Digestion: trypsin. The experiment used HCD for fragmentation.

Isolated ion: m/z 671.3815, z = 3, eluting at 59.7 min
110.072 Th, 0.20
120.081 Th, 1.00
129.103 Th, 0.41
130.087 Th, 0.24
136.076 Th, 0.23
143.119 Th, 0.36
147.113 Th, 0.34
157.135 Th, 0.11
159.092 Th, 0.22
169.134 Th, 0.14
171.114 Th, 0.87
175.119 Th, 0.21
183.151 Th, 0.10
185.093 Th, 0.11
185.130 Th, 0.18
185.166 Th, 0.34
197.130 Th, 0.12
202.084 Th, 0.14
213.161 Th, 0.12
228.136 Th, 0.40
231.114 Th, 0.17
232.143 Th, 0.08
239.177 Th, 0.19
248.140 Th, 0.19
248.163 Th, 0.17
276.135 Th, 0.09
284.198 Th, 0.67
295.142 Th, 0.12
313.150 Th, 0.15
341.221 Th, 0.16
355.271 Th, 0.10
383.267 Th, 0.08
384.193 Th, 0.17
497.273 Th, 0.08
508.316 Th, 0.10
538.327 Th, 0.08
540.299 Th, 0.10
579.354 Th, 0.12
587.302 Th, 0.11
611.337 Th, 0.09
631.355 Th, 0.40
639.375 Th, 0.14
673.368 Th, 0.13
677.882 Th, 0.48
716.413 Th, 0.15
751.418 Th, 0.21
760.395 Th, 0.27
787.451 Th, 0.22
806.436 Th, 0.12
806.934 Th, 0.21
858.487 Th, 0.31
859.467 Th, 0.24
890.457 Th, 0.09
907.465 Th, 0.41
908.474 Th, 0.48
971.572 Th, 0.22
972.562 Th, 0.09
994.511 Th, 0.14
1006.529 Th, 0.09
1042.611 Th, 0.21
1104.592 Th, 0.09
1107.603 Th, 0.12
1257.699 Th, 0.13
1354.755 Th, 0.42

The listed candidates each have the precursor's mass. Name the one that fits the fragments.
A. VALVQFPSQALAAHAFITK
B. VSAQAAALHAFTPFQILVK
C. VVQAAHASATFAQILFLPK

Option A, VALVQFPSQALAAHAFITK.

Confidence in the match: firm, 99%
Peaks accounted for: 147.113 = y1, 248.163 = y2, 508.316 = y4, 579.354 = y5, 716.413 = y6, 787.451 = y7, 858.487 = y8, 971.572 = y9, 1042.611 = y10, 1257.699 = y12, 1354.755 = y13, 677.882 = y13^2, 751.418 = y14^2, 171.114 = b2, 284.198 = b3, 383.267 = b4, 129.103 = y1-18, 130.087 = y1-17, 806.436 = y15-18^2, 806.934 = y15-17^2, 143.119 = a2, 355.271 = a4, 157.135 = int(AL-28), 185.093 = int(PS), 185.130 = int(AL), 185.166 = int(LV-28), 213.161 = int(LV), 228.136 = int(VQ), 248.140 = int(QF-28), 276.135 = int(QF), 295.142 = int(PSQ-18), 313.150 = int(PSQ), 341.221 = int(LVQ), 497.273 = int(PSQAL), 110.072 = immonium H, 120.081 = immonium F
Likely also present: VPVLETPDGPVFESNAIAR, 3+, precursor 671.02. Ions: 175.119 = y1, 197.130 = b2, 538.327 = b5, 631.355 = y6, 639.375 = b6, 760.395 = y7, 907.465 = y8, 908.474 = b9, 1104.592 = b11